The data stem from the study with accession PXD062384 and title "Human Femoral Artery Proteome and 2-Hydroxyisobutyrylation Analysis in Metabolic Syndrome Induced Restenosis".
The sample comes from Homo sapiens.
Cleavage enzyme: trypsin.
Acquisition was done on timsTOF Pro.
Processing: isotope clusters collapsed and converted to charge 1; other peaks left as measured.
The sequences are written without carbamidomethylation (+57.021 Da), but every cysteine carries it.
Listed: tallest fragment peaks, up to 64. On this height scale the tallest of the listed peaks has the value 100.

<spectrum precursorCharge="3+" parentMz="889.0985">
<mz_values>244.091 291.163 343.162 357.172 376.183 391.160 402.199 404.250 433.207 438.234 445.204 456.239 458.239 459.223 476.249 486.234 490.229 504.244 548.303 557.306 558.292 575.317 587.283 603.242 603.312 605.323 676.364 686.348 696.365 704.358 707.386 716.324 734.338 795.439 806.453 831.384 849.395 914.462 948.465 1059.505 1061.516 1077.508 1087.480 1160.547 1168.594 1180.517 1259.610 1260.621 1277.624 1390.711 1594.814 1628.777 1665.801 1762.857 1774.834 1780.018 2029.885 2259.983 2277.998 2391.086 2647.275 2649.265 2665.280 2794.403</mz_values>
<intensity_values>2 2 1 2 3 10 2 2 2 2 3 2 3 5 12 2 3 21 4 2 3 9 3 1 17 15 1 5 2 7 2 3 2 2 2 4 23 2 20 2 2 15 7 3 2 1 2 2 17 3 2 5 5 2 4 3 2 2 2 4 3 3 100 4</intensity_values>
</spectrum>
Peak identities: {"b6": 696.365, "y11^2+": 704.358, "b7": 795.439, "y10": 1260.621, "b17": 2029.885, "b19-H2O": 2259.983, "b19": 2277.998, "b20": 2391.086, "precursor": 2665.280}
ID: VRPEVDVMCTAFHDNEETFLKK
Est. probability: 85%
Other candidates: anything else - 15%
Modified residues: only the fixed ones | Elemental formula: C116H181N31O37S2 | Calculated monoisotopic mass: 2664.2676 Da | Error: +2.3 ppm | Bond coverage: 7 of 21 | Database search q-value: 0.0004 | Taxon: Homo sapiens | Stretches of unproven order: V1-D6, M8-A11, H13-E17, T18-F19